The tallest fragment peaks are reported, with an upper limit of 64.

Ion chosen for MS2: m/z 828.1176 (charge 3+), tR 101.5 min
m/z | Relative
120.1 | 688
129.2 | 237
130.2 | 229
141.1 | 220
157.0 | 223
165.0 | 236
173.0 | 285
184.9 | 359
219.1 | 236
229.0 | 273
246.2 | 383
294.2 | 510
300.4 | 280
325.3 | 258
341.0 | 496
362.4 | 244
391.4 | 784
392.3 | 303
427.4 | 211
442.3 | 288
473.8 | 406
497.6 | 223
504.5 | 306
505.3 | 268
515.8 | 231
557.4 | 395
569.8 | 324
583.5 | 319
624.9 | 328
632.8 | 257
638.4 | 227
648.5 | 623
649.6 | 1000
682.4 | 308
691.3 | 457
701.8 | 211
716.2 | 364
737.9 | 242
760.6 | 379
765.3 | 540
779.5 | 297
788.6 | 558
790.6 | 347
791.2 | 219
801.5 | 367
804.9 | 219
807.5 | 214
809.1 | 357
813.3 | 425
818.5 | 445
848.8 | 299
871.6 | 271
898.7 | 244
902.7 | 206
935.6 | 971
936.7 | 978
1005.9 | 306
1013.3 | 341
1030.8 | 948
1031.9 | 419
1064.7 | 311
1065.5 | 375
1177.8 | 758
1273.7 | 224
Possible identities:
  AIDAAGHPALLFVDGVSSIGSLPFK	high
Modifications: none
Calculated mass: 2481.3268 Da
Intensity explained: 29%
Bond coverage: 9 of 24
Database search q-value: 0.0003
Neutral mass: 2481.331 Da
Peak identities: {"imm(F)": 120.1, "y1-H2O": 129.2, "b3": 300.4, "y3": 391.4, "b5": 442.3, "y4": 504.5, "b11++": 515.8, "y6": 648.5, "b15-H2O++": 716.2, "y24+++": 804.9, "y9": 935.6, "b11": 1030.8, "b11 isotope": 1031.9, "b12": 1177.8}

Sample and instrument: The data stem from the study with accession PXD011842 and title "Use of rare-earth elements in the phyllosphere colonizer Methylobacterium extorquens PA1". The sample was obtained from Methylorubrum extorquens PA1. Protease used: trypsin. These are HCD spectra acquired on Orbitrap Fusion. Expect fragment mass errors of up to 0.5 m/z.